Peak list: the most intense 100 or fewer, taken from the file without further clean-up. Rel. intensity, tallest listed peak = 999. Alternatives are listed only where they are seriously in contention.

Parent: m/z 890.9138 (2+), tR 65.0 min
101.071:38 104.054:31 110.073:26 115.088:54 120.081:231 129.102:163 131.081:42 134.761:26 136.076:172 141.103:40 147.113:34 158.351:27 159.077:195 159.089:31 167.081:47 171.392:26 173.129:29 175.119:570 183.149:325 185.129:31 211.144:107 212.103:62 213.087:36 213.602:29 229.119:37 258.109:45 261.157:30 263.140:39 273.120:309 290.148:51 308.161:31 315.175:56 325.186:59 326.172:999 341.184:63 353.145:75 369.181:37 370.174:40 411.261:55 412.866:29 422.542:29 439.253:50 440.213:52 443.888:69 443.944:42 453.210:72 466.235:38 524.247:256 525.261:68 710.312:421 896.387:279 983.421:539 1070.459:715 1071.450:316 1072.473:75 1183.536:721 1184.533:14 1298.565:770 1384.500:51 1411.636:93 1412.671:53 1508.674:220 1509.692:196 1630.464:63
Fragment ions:
131.081	a2
136.076	Y immonium
159.077	b2
159.089	W immonium
175.119	y1
183.149	int PL-CO
211.144	int PL
212.103	int NP
229.119	int LD
258.109	int GEA
273.120	b3
290.148	y2
325.186	int NPL
326.172	int PLD
353.145	b4-NH3
370.174	b4
439.253	int PLDL
440.213	int NPLD
453.210	y3
466.235	b5-NH3
524.247	y4
710.312	y6
896.387	y7
983.421	y8
1070.459	y9
1183.536	y10
1184.533	y10 M+1
1298.565	y11
1411.636	y12
Best hit: TGNPLDLSSWGEAYDR (0.99)
PTMs: none
Measured neutral mass: 1779.813 Da
Order not fixed by the main ion series: T1-G2, G11-E12

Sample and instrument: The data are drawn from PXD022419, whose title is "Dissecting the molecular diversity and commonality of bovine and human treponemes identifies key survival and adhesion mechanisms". Experimental condition: material: cell pellet. enzyme=trypsin. Spectra were acquired on Q Exactive.